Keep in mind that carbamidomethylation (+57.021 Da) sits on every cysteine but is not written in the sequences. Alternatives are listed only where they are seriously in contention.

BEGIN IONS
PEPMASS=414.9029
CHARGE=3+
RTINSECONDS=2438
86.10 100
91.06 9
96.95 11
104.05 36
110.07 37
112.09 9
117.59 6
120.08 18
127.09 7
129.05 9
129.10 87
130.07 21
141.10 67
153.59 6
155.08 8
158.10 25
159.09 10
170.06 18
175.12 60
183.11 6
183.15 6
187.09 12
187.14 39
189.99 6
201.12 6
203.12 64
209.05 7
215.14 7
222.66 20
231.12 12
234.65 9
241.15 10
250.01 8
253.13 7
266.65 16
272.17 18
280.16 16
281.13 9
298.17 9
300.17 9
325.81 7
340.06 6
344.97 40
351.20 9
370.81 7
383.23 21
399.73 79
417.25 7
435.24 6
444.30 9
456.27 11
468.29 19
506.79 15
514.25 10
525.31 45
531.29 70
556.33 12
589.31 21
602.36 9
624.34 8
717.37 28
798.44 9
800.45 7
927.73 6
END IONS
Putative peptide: MVTLPAADIRR - 99%
Mods: none
Calculated monoisotopic mass: 1241.6914 Da
Error: -3.7 ppm
Matched intensity: 36%
Protein: Probable nicotinate-nucleotide pyrophosphorylase [carboxylating] (nadC, A0A0K2GD52)
Location: 1-11
Neutral mass: 1241.687 Da
Order not fixed by the main ion series: I9-R10
Marked peaks: 86.10 is imm. L/I | 104.05 is imm. M | 112.09 is imm. R-NH3 | 175.12 is y1 | 203.12 is a2 | 222.66 is y3²⁺ | 231.12 is b2 | 280.16 is y4²⁺ | 351.20 is y6²⁺ | 399.73 is y7²⁺ | 444.30 is y3 | 456.27 is y8²⁺ | 506.79 is y9²⁺ | 556.33 is y10²⁺ | 624.34 is internal PAADIR | 798.44 is y7

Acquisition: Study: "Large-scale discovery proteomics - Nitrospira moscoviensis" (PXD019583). The sample was obtained from Nitrospira moscoviensis. Conditions of this sample: run type: fraction series; strain: M-1; genome: NZ_CP011801.1; material: cells; medium: NOB mineral salts medium with nitrite; setting: membrane bioreactor, steady state; extract: soluble protein fraction, high pH reversed-phase fractionated; fraction: high pH fraction 6. Peptides were produced with trypsin as the protease. Measured on Q Exactive.